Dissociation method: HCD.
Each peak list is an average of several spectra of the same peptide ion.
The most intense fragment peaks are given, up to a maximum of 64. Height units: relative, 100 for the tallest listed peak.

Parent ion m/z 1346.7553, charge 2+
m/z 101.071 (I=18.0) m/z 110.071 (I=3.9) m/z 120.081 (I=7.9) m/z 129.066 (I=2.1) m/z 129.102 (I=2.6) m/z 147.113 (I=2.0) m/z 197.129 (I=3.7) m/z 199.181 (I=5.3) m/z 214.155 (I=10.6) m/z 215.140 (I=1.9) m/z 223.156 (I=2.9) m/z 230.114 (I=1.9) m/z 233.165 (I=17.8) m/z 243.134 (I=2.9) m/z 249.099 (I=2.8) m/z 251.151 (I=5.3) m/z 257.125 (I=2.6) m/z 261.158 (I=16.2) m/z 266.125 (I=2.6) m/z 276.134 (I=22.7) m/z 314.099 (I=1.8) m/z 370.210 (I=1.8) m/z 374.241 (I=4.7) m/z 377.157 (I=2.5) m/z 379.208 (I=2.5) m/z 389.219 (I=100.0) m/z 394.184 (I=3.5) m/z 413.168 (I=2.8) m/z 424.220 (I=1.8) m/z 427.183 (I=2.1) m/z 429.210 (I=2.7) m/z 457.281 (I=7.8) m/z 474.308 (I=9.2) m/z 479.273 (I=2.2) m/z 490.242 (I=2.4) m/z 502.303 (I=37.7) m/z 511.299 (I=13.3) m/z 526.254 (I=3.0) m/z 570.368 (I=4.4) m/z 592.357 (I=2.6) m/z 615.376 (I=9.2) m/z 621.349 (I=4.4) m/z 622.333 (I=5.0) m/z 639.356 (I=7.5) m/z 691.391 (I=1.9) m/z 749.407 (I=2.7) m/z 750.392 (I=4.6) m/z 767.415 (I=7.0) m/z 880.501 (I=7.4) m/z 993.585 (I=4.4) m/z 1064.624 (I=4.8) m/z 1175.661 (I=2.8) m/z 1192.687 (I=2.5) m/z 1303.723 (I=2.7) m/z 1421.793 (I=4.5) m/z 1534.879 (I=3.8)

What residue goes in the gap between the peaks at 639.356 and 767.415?
Delta = 128.059; match: glutamine (Q) (residue mass 128.059).

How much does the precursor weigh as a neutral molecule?
First m/z − 1.00728, then × 2: 2691.496 Da.

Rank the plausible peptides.
LFQLIIEDSVLTQQALLQQHLNK
Probability correct: 0.99

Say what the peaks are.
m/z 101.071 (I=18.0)[immonium Q] m/z 110.071 (I=3.9)[immonium H] m/z 120.081 (I=7.9)[immonium F] m/z 129.066 (I=2.1)[unassigned] m/z 129.102 (I=2.6)[y(1)-H2O] m/z 147.113 (I=2.0)[y(1)] m/z 197.129 (I=3.7)[int(LT-H2O)] m/z 199.181 (I=5.3)[unassigned] m/z 214.155 (I=10.6)[unassigned] m/z 215.140 (I=1.9)[int(LT)] m/z 223.156 (I=2.9)[int(HL-CO)] m/z 230.114 (I=1.9)[int(TQ)] m/z 233.165 (I=17.8)[a(2)] m/z 243.134 (I=2.9)[int(IE)] m/z 249.099 (I=2.8)[unassigned] m/z 251.151 (I=5.3)[int(HL)] m/z 257.125 (I=2.6)[int(QQ)] m/z 261.158 (I=16.2)[b(2)] m/z 266.125 (I=2.6)[int(QH)] m/z 276.134 (I=22.7)[int(FQ)] m/z 314.099 (I=1.8)[unassigned] m/z 370.210 (I=1.8)[int(LQQ)] m/z 374.241 (I=4.7)[y(3)] m/z 377.157 (I=2.5)[unassigned] m/z 379.208 (I=2.5)[int(QHL)] m/z 389.219 (I=100.0)[b(3)] m/z 394.184 (I=3.5)[int(QQH)] m/z 413.168 (I=2.8)[unassigned] m/z 424.220 (I=1.8)[unassigned] m/z 427.183 (I=2.1)[unassigned] m/z 429.210 (I=2.7)[int(TQQA)] m/z 457.281 (I=7.8)[unassigned] m/z 474.308 (I=9.2)[a(4)] m/z 479.273 (I=2.2)[unassigned] m/z 490.242 (I=2.4)[unassigned] m/z 502.303 (I=37.7)[b(4)] m/z 511.299 (I=13.3)[y(4)] m/z 526.254 (I=3.0)[unassigned] m/z 570.368 (I=4.4)[unassigned] m/z 592.357 (I=2.6)[unassigned] m/z 615.376 (I=9.2)[unassigned] m/z 621.349 (I=4.4)[unassigned] m/z 622.333 (I=5.0)[y(5)-NH3] m/z 639.356 (I=7.5)[y(5)] m/z 691.391 (I=1.9)[unassigned] m/z 749.407 (I=2.7)[unassigned] m/z 750.392 (I=4.6)[y(6)-NH3] m/z 767.415 (I=7.0)[y(6)] m/z 880.501 (I=7.4)[y(7)] m/z 993.585 (I=4.4)[y(8)] m/z 1064.624 (I=4.8)[y(9)] m/z 1175.661 (I=2.8)[y(10)-NH3] m/z 1192.687 (I=2.5)[y(10)] m/z 1303.723 (I=2.7)[y(11)-NH3] m/z 1421.793 (I=4.5)[y(12)] m/z 1534.879 (I=3.8)[y(13)]

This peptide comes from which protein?
Bifunctional chorismate mutase/prephenate dehydratase (pheA, P0A9J8), residues 76 to 98.

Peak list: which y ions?
y1, y3, y4, y5, y6, y7, y8, y9, y10, y12 and y13.

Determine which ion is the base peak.
It is b(3) at m/z 389.219: the first 3 residues (LFQ), charge 1+.

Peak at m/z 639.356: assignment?
The peak at m/z 639.356 is assigned to y(5), which represents the last 5 residues (QHLNK), charge 1+.